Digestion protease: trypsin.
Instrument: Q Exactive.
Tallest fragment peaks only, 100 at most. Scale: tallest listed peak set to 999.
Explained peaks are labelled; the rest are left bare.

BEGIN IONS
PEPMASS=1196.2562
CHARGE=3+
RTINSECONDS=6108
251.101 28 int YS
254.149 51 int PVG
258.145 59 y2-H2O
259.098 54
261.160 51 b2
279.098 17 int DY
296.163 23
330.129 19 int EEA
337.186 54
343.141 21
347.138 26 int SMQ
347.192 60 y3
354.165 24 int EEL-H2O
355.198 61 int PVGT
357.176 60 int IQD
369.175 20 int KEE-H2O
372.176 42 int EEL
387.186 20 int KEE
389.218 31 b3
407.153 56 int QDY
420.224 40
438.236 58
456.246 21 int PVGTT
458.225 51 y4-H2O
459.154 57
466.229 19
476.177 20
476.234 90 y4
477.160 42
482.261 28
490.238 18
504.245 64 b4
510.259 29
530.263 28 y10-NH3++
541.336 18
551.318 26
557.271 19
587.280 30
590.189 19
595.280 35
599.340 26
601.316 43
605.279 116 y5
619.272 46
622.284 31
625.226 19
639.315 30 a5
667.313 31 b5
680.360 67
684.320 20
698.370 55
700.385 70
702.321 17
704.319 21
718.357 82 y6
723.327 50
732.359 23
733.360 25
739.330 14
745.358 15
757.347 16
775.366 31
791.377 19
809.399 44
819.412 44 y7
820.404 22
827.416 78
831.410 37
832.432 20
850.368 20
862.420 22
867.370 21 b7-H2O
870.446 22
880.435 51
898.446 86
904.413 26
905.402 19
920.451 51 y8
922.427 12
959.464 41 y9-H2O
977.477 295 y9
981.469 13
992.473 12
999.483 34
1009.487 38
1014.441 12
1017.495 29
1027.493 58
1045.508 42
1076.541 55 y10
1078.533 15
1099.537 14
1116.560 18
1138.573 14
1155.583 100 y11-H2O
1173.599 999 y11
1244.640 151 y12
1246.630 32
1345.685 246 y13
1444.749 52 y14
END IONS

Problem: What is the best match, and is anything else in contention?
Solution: FIQDYSMQIADVMTKEELVTAPVGTTLEEAEK
Conf.: 99%

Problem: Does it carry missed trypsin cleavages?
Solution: 1, after K15.

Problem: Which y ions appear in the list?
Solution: y3, y4, y5, y6, y7, y8, y9, y10, y11, y12, y13 and y14.

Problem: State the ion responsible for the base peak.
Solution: Peak at m/z 1173.599, assigned y11: the last 11 residues (PVGTTLEEAEK), charge 1+.

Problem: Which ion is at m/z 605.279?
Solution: m/z: 605.279 | Ion: y5 | Description: the last 5 residues (EEAEK), charge 1+